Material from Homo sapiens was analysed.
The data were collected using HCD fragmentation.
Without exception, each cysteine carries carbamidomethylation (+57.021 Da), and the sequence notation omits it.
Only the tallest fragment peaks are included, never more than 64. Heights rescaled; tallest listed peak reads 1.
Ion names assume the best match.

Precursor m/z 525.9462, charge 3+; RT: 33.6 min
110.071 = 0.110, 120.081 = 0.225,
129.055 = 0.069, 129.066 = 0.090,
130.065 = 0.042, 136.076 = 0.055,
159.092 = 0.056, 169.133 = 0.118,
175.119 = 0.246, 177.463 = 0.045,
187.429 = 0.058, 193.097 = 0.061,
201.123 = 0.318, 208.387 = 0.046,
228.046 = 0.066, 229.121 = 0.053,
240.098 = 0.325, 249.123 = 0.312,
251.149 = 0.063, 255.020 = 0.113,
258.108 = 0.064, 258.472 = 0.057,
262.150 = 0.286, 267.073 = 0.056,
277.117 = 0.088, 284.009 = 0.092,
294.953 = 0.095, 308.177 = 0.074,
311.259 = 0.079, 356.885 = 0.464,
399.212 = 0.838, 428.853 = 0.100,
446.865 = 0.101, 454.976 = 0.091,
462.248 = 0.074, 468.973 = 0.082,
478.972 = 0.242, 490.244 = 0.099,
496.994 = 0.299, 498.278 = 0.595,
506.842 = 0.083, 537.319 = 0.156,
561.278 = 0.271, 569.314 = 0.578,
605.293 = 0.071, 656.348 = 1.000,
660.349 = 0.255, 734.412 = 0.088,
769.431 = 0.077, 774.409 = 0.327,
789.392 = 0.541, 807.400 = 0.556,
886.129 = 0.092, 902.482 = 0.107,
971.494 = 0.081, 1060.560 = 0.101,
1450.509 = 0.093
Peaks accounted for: y1 +R at 175.119 | y2 +S at 262.150 | y3 +H at 399.212 | y4 +V at 498.278 | y5 +A at 569.314 | y6 +S at 656.348 | y7 +I at 769.431 | b2 +EQ at 258.108 | b7 at 807.400 | b2-H2O at 240.098 | b4-H2O at 490.244 | b5-H2O at 561.278 | b6-H2O at 660.349 | b7-H2O at 789.392 | IS internal at 201.123 | LH internal at 251.149 | imm H at 110.071
ID: EQLHAVEISAVHSR (0.99)
Modified residues: none | Calculated monoisotopic mass: 1574.8165 Da | Precursor mass error: +0.2 ppm | Backbone bonds with an ion: 8 of 13 | Species: Homo sapiens | Residues whose order the peaks leave open: E1-Q2, L3-E7